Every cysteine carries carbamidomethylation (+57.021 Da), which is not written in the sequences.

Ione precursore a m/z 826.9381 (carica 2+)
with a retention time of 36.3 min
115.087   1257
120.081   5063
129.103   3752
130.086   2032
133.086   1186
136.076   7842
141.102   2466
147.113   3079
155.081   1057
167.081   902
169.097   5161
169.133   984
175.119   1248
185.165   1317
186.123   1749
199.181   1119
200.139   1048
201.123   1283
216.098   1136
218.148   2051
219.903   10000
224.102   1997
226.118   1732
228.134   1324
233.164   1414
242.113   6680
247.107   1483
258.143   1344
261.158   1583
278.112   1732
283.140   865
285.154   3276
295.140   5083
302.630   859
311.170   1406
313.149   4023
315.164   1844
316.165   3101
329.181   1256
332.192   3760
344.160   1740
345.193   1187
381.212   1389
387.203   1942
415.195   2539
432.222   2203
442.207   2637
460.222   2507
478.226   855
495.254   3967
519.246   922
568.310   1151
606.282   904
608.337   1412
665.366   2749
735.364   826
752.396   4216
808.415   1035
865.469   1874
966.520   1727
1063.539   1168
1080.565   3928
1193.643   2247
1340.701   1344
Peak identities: 147.113: y1, 218.148: y2, 332.192: y3, 495.254: y4, 608.337: y5, 665.366: y6, 752.396: y7, 865.469: y8, 966.520: y9, 1080.565: y10, 1193.643: y11, 1340.701: y12, 242.113: b3, 313.149: b4, 460.222: b5, 129.103: y1-H2O, 130.086: y1-NH3, 200.139: y2-H2O, 201.123: y2-NH3, 315.164: y3-NH3, 478.226: y4-NH3, 735.364: y7-NH3, 1063.539: y10-NH3, 224.102: b3-H2O, 295.140: b4-H2O, 442.207: b5-H2O, 285.154: a4, 432.222: a5, 141.102: PA-CO internal, 155.081: GP internal, 169.097: PA internal, 216.098: NT internal, 226.118: GPA internal, 228.134: IN internal, 233.164: FI-CO internal, 258.143: LSG internal, 261.158: FI internal, 278.112: YN internal, 311.170: INT-H2O internal, 316.165: PAF internal, 329.181: INT internal, 120.081: imm(F), 136.076: imm(Y)
Call: SGPAFINTLSGLYNAK (0.99)
Molecular formula: C75H117N19O23 | Monoisotopic mass: 1651.8570 Da | Error: +2.8 ppm | Matched intensity: 76% | From protein: Acyl-CoA synthetase (PF3D7_0619500, C6KT35) | Residues: 733-748 | Precursor neutral mass: 1651.862 Da | Specificity: one end was not made by the enzyme | Residues the ladder does not order: S1-P3

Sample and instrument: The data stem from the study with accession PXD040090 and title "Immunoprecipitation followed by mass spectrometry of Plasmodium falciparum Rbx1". Taxon: Plasmodium falciparum 3D7. Interaction partners of the Plasmodium falciparum RING-box protein Rbx1 were identified by Myc-Trap immunoprecipitation from parasites episomally expressing myc-tagged PfRbx1. Wild type D10 parasites processed the same way served as the control, with three experiments each. The digest was prepared with trypsin. Instrument used: Q Exactive HF. Fragmentation used: HCD.